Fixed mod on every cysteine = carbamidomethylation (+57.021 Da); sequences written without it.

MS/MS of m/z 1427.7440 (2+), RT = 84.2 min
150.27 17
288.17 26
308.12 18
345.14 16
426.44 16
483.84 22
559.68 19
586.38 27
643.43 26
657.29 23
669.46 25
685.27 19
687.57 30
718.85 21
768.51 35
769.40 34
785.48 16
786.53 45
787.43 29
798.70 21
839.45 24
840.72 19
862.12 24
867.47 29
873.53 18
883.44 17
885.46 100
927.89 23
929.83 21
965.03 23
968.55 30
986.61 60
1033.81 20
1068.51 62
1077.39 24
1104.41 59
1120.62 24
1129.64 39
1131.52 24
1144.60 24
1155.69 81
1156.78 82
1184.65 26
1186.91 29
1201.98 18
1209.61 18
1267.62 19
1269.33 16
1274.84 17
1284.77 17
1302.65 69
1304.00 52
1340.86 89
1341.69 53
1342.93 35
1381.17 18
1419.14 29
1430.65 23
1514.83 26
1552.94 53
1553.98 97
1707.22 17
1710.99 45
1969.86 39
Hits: {"GLHDYTVVTGTGTPDGGAPPYQVVALLR": "firm, 99%"}
Chemical formula: C128H200N34O40; Precursor error: +2.6 ppm; Share of listed intensity explained: 47%; Neutral mass: 2853.473 Da
Fragment annotation: 288.17 [y(2)]; 308.12 [b(3)]; 586.38 [b(5)]; 669.46 [b(6)-18]; 687.57 [b(6)]; 768.51 [b(7)-18]; 786.53 [b(7)]; 787.43 [b(7) isotope]; 798.70 [y(7)]; 867.47 [b(8)-18]; 885.46 [b(8)]; 968.55 [b(9)-18]; 986.61 [b(9)]; 1144.60 [b(11)]; 1155.69 [y(10)]; 1284.77 [b(13)-18]; 1302.65 [b(13)]; 1340.86 [y(13)]; 1341.69 [y(13) isotope]; 1419.14 [parent-18^2]; 1514.83 [b(15)]; 1552.94 [y(15)]; 1710.99 [y(17)]; 1969.86 [y(20)]

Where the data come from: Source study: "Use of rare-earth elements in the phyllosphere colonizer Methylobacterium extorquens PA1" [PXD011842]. Source organism: Methylorubrum extorquens PA1. Conditions of this sample: strain: PA1; material: bacterial cells. The digest was prepared with trypsin. Setup: Orbitrap Fusion, HCD. Fragment m/z values are accurate only to about 0.5.